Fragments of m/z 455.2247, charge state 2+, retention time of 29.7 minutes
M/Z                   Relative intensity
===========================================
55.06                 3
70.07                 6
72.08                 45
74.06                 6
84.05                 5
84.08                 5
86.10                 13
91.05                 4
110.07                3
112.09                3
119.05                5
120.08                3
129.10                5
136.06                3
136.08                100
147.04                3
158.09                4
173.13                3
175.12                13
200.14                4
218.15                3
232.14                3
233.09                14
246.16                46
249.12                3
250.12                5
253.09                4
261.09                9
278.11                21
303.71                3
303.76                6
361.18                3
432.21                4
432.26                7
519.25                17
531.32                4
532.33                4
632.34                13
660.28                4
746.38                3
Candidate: YNLSADAR
Confidence: confident
Mods: none
Elemental formula: C38H60N12O14
Calculated monoisotopic mass: 908.4352 Da
Mass error: -0.4 ppm
Cleavages seen: 6 of 7
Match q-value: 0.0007
Source protein: Enolase (eno, A0A3F3HFR4)
Residues: 428-435
Precursor neutral mass: 908.435 Da
Cleavage: one end was not made by the enzyme
Residues the ladder does not order: S4-A5
What each peak is:
86.10: Imm-L/I
112.09: Imm-R-NH3
136.08: Imm-Y
158.09: y1-NH3
175.12: y1
246.16: y2
250.12: a2
261.09: b2-NH3
278.11: b2
361.18: y3
519.25: y5
632.34: y6
746.38: y7

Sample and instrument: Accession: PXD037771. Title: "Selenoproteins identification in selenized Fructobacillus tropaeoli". Species of origin: Fructobacillus tropaeoli. The sample: strain: CRL 2034; material: cell-free extract; medium: MRSf; time: 24 h growth; extract: size-exclusion chromatography selenium peak fraction, trypsin digest. Protein digestion was performed with trypsin. Acquisition: HCD on Q Exactive HF.